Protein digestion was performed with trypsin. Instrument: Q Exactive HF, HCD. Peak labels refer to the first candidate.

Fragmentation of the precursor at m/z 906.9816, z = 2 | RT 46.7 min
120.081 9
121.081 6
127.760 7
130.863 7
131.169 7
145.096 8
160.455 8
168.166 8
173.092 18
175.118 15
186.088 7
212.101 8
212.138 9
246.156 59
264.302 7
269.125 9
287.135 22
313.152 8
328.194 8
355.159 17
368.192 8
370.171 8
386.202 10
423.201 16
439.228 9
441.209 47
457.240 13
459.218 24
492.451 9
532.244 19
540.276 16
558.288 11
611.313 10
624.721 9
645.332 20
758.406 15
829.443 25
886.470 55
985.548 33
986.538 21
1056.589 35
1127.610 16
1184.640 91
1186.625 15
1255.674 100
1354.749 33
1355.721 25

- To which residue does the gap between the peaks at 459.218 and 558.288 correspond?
  Subtraction gives 99.070, which matches the residue mass of valine (V) (99.068).

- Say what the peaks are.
  175.118 = y1 | 246.156 = y2 | 532.244 = y5 | 645.332 = y6 | 758.406 = y7 | 829.443 = y8 | 886.470 = y9 | 985.548 = y10 | 1056.589 = y11 | 1127.610 = y12 | 1184.640 = y13 | 1255.674 = y14 | 1354.749 = y15 | 173.092 = b2 | 459.218 = b6 | 558.288 = b7 | 313.152 = b4-H2O | 370.171 = b5-H2O | 441.209 = b6-H2O | 540.276 = b7-H2O | 611.313 = b8-H2O | 145.096 = a2 | 186.088 = int(GGA) | 287.135 = int(ATGG)

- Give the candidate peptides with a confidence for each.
  TATGGAVAGAAVGALLGNDAR (prob. 0.99)